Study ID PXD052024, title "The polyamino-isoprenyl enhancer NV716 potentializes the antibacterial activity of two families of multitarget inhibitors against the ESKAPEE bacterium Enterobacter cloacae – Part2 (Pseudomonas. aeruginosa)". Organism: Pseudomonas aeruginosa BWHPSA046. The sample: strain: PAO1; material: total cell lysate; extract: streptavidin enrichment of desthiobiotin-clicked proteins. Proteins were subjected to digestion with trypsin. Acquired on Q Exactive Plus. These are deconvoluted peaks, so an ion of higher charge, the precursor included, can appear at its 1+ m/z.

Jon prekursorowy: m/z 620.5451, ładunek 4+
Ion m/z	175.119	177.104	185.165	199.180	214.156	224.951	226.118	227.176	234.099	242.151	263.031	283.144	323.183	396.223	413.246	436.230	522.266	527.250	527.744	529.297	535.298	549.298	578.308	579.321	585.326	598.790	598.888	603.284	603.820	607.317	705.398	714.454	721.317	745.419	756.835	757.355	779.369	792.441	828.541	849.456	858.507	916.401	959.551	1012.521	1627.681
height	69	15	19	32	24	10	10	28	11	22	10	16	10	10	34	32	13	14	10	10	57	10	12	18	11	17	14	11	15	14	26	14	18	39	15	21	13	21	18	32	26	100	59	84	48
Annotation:
175.119	y1 +R
522.266	y4 +FAE
779.369	y7 +AAD
527.250	y9^2 +HH
721.317	y12^2 +C[+57.0215]LD
756.835	y13^2 +A
1627.681	y14 +D
916.401	y16^2 +GF
436.230	b4
535.298	b5 +V
705.398	b7 +LG
Possible identities:
1) HAVQVLGFDAC[+57.0215]LDHHAADFAER	secure, 99%
Modifications: carbamidomethylation on C11 | Elemental formula: C108H159N33O33S | Calculated monoisotopic mass: 2478.1499 Da | Precursor error: +0.6 ppm | Intensity explained: 36% | Observed mass: 2478.151 Da | Residues the ladder does not order: H1-Q4, C11-D13, A16-D18, F19-E21